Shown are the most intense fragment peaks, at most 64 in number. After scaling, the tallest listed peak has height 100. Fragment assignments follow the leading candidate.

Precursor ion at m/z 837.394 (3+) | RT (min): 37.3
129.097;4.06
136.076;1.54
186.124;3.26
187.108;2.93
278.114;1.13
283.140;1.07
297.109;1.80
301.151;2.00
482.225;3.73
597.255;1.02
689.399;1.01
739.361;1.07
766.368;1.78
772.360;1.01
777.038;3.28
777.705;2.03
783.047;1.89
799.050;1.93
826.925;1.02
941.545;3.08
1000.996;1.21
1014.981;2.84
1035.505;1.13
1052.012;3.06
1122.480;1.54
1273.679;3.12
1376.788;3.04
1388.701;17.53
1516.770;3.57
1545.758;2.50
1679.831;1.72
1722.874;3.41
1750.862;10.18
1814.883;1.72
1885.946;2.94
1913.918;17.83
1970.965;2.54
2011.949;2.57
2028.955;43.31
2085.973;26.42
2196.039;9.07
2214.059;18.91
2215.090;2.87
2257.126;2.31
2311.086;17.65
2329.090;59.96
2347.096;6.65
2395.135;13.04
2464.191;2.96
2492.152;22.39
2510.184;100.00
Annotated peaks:
y2 297.109
y4 482.225
y5 597.255
y9 1122.480
y21 2395.135
y21^3 799.050
b12 1273.679
b13 1388.701
b14 1516.770
b15 1679.831
b16 1750.862
b17 1913.918
b18 2028.955
b18^2 1014.981
b19 2085.973
b20 2214.059
b21 2329.090
b18-17 2011.949
b20-18 2196.039
b21-18 2311.086
a2 187.108
a16 1722.874
prec 2510.184
internal GK 186.124
internal DGK 301.151
imm Y 136.076
Shortlist:
* DVGPDGRLLRGHDQYAYDGKDY: 99%
PTMs: none | Elemental formula: C109H160N32O37 | Monoisotopic mass: 2509.1622 Da | Intensity explained: 83% | Protein match: HLA class I histocompatibility antigen, B alpha chain (HLA-B, P01889) | Position in protein: 126-147 | Observed mass: 2509.160 Da | Order not shown by the fragments: V2-H12

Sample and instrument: Sampled organism(s): Homo sapiens. Sample conditions: strain: C1R.B*07:02; material: B-lymphoblastoid cells; genotype: transfected with HLA-B*07:02; treatment: uninfected; extract: HLA class I peptides immunopurified with W6/32 antibody; fraction: pool 6. The experiment did not involve protease digestion of the sample. Spectra were acquired on Q Exactive.